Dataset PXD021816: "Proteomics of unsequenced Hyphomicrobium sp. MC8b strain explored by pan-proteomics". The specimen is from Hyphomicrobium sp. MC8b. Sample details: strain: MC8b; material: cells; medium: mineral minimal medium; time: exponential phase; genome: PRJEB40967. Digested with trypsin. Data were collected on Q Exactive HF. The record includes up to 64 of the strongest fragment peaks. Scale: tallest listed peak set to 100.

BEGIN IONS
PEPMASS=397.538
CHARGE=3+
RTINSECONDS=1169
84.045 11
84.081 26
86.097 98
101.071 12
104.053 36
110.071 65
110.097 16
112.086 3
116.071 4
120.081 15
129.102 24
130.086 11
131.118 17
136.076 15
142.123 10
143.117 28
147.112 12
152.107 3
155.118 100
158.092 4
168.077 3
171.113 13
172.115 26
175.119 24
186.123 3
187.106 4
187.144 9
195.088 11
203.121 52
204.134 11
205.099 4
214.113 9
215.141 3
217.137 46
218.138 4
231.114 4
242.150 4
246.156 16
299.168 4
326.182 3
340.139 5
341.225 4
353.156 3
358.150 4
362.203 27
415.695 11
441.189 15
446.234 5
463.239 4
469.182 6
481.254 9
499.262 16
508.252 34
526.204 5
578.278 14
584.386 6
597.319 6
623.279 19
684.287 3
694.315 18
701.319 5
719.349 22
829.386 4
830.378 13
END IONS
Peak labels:
147.112: y1 +K
204.134: y2 +G
362.203: y4 +GT
499.262: y5 +H
719.349: y7 +GY
231.114: b2 +VM
129.102: y1-H2O
130.086: y1-NH3
186.123: y2-H2O
187.106: y2-NH3
481.254: y5-H2O
830.378: y8-NH3
415.695: y8-NH3 2+
203.121: a2
195.088: internal HG
242.150: internal IQ
353.156: internal HGTG
358.150: internal GYH
84.045: imm(Q-NH3)
84.081: imm(K-NH3)
86.097: imm(L/I)
101.071: imm(Q)
104.053: imm(M)
110.071: imm(H)
136.076: imm(Y)
Top hit: VMIQGYHGTGK
Match confidence: 0.99
Mods: none; Matched intensity: 49%; Bonds covered: 6 of 10; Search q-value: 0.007; Precursor neutral mass: 1189.592 Da